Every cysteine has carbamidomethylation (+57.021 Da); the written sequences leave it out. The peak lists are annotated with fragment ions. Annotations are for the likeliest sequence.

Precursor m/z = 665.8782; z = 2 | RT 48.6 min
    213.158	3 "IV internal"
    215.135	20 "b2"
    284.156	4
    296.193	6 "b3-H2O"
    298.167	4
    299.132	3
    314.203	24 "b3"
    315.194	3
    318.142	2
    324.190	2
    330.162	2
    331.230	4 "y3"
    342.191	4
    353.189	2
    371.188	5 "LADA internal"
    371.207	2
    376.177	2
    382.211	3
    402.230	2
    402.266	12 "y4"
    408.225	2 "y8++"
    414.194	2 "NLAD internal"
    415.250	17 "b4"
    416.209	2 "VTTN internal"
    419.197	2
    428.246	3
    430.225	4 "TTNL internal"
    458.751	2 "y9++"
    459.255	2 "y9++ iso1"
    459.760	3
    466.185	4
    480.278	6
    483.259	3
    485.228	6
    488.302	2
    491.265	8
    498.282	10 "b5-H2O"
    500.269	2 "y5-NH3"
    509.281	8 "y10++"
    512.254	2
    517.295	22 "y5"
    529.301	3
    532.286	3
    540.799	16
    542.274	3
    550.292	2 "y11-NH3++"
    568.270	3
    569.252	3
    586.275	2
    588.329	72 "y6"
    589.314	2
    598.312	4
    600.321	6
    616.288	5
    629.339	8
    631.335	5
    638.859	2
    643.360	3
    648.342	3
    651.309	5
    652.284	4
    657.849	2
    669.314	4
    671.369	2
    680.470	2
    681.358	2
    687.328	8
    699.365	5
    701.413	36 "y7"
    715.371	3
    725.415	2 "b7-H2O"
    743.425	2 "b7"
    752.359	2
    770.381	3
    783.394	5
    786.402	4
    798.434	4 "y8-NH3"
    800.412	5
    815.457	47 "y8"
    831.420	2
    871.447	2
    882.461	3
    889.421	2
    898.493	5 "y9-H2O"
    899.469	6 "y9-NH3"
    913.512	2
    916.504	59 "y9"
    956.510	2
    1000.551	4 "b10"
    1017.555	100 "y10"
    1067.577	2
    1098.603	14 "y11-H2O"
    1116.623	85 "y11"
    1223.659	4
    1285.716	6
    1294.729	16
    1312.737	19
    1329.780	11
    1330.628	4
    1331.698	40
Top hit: TIVTTNLADAIAK
Reliability: almost certain
PTMs: none
Mass error: -6.4 ppm
Matched intensity: 64%
Backbone bonds with an ion: 9 of 12
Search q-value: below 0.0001
Precursor neutral mass: 1329.742 Da
Order not shown by the fragments: T1-I2, I11-K13

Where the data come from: Peptides were generated by digestion with trypsin.